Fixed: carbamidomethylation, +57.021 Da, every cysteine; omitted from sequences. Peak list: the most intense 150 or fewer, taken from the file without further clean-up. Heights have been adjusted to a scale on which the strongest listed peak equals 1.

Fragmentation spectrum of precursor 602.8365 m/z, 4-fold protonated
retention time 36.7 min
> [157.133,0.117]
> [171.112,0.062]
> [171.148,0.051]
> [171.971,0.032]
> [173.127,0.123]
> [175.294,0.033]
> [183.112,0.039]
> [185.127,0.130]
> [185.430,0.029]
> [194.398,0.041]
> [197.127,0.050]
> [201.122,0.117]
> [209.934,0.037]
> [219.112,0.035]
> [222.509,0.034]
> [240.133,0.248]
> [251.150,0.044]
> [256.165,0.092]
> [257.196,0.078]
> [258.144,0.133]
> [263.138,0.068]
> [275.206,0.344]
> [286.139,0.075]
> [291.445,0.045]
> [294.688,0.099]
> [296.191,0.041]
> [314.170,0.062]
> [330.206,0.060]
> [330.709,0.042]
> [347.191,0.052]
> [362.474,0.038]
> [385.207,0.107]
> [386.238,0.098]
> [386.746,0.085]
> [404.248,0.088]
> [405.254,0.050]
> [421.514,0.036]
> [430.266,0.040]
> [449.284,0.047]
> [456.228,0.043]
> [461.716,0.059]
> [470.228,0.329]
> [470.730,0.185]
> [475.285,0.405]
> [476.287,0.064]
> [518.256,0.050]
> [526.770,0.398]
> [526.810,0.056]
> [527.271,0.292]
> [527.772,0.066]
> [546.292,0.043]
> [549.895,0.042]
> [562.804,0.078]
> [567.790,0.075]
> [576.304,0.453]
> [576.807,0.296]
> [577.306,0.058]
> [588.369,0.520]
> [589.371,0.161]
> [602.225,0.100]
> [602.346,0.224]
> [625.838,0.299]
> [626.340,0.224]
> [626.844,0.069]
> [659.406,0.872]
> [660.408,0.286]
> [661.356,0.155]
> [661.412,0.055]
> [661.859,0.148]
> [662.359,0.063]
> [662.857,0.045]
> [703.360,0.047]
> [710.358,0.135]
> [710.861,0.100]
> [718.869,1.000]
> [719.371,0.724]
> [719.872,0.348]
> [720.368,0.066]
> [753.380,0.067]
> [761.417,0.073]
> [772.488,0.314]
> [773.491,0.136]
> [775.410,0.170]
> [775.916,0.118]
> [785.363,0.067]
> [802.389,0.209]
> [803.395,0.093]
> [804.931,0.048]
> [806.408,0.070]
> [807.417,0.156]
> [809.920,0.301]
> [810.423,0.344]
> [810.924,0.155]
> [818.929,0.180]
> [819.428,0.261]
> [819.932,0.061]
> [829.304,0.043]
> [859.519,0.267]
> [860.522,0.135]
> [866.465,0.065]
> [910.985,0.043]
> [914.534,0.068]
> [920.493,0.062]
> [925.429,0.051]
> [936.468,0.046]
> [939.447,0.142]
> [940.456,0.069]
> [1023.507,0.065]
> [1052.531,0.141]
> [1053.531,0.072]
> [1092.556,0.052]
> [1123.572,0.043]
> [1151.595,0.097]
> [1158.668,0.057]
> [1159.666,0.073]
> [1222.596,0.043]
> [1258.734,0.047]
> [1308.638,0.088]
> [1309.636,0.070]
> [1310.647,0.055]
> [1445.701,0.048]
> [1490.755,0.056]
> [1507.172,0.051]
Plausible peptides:
* KSETENLHLVVADLSLALAEKK - 0.98
Chemical formula: C106H182N28O35 | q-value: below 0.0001 | Protein's organism: Flavobacterium johnsoniae
Marked peaks: 157.13: int LA-CO, 171.11: int VA, 173.13: int LS-CO, 183.11: int LS-H2O, 185.13: int LA, 201.12: int LS, 240.13: int EK-H2O, 251.15: int LH, 256.17: int ALA, 257.20: y2-H2O, 258.14: int EK, 275.21: y2, 286.14: int VAD, 294.69: y5++, 314.17: int LAE, 330.21: y6++, 330.71: y6++ iso1, 385.21: int VVAD, 386.24: y3-H2O, 386.75: y7++, 404.25: y3, 405.25: y3 iso1, 430.27: y8++, 449.28: int HLVV, 461.72: b8-NH3++, 470.23: b8++, 470.73: b8++ iso1, 475.29: y4, 476.29: y4 iso1, 518.26: b9-NH3++, 526.77: b9++, 527.27: b9++ iso1, 527.77: b9++ iso2, 546.29: b15+++, 567.79: b10-NH3++, 576.30: b10++, 576.81: b10++ iso1, 577.31: b10++ iso2, 588.37: y5, 589.37: y5 iso1, 625.84: b11++, 626.34: b11++ iso1, 626.84: b11++ iso2, 659.41: y6, 660.41: y6 iso1, 661.36: b12++, 661.41: y6 iso2, 661.86: b12++ iso1, 662.36: b12++ iso2, 662.86: b12++ iso3, 710.36: b13-NH3++, 710.86: b13-NH3++ iso1, 718.87: b13++, 719.37: b13++ iso1, 719.87: b13++ iso2, 720.37: b13++ iso3, 772.49: y7, 773.49: y7 iso1, 775.41: b14++, 775.92: b14++ iso1, 785.36: b7-NH3, 802.39: b7, 803.40: b7 iso1, 809.92: b15-H2O++, 810.42: b15-H2O++ iso1, 810.92: b15-H2O++ iso2, 818.93: b15++, 819.43: b15++ iso1, 819.93: b15++ iso2, 859.52: y8, 860.52: y8 iso1, 866.47: b16-H2O++, 910.99: b17++, 939.45: b8, 940.46: b8 iso1, 1052.53: b9, 1053.53: b9 iso1, 1151.60: b10, 1158.67: y11, 1159.67: y11 iso1

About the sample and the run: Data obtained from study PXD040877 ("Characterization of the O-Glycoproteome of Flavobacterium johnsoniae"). In terms of species, the sample is from Flavobacterium johnsoniae UW101. Sample conditions: strain: UW101; material: soluble fraction; extract: SDS-PAGE gel bands, trypsin digest. Proteins were subjected to digestion with trypsin. Tandem mass spectra were obtained on Orbitrap Fusion Lumos.